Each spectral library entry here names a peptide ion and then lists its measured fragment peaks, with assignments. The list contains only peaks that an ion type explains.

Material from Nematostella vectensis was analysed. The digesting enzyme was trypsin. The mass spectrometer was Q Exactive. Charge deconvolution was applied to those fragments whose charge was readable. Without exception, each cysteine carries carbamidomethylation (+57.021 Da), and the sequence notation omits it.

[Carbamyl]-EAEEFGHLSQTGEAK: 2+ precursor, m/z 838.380
  1503.705;693 y14
  1432.659;56 y13
  1303.637;93 y12
  1174.577;299 y11
  1027.515;1000 y10
  970.491;639 y9
  843.321;191 b7
  833.439;533 y8
  720.349;866 y7
  708.335;237 y13-NH3²⁺
  656.279;50 b12-H2O²⁺
  643.796;43 y12-NH3²⁺
  643.307;93 y12-H2O²⁺
  616.288;59 y6-NH3
  514.261;87 y10²⁺
  505.260;335 y5
  502.175;234 b4
  404.213;253 y4
  373.136;449 b3
  345.137;53 a3
  330.128;340 internal AEE
  312.121;54 internal AEE-H2O
  258.108;92 internal GEA
  244.092;484 b2
  226.082;40 b2-H2O
  218.150;718 y2
  200.139;84 y2-H2O
  173.056;499 b1
  147.113;515 y1
  145.061;64 a1
  130.086;273 y1-NH3
  129.102;677 y1-H2O
  120.081;48 Imm-F
Match confidence: 0.90